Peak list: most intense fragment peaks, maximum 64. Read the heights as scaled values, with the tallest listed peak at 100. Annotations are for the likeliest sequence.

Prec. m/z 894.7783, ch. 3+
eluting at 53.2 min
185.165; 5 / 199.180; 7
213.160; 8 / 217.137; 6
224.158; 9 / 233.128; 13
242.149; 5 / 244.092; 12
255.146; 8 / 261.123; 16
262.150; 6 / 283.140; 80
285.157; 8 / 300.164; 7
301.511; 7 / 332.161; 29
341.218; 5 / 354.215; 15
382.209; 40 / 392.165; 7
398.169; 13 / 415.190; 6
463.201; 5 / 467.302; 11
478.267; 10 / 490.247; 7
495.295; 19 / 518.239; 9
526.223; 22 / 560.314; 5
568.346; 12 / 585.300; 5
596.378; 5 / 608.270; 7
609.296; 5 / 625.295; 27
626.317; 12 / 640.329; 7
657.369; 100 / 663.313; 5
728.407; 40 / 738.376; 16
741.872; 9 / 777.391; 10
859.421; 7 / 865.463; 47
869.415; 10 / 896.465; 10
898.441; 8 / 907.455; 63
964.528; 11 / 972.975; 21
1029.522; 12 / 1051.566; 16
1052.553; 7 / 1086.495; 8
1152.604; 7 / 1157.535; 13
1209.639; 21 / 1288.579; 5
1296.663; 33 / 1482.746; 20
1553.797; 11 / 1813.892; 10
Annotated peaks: 560.314 y6, 657.369 y7, 728.407 y8, 865.463 y9, 964.528 y10, 1051.566 y11, 1152.604 y12, 1209.639 y13, 1296.663 y14, 1482.746 y15, 741.872 y15^2+, 1553.797 y16, 777.391 y16^2+, 1813.892 y18, 907.455 y18^2+, 972.975 y19^2+, 1029.522 y20^2+, 244.092 b3, 398.169 b5, 526.223 b6, 625.295 b7, 738.376 b8, 869.415 b9, 640.329 y7-NH3, 898.441 y18-H2O^2+, 608.270 b7-NH3, 185.165 internal-VL-CO, 213.160 internal-VL, 233.128 internal-PY-CO, 261.123 internal-PY, 283.140 internal-PGQ, 285.157 internal-GQV, 332.161 internal-PYA, 341.218 internal-QVL, 382.209 internal-PGQV, 392.165 internal-MPY, 463.201 internal-MPYA, 495.295 internal-PGQVL, 518.239 internal-PYAW
What it could be:
  AGDPGQVLMPYAWSGTSVHAPGAGTVR (almost certain, 99%)
Mods: none
Theoretical neutral mass: 2681.3020 Da
Bonds covered: 17 of 26
Order not shown by the fragments: A1-D3, P4-G5, P10-Y11, G22-R27

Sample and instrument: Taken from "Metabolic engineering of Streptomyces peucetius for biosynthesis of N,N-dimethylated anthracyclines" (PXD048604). Species: Streptomyces peucetius subsp. caesius. Protease: trypsin. Spectra were recorded on Q Exactive HF using HCD fragmentation.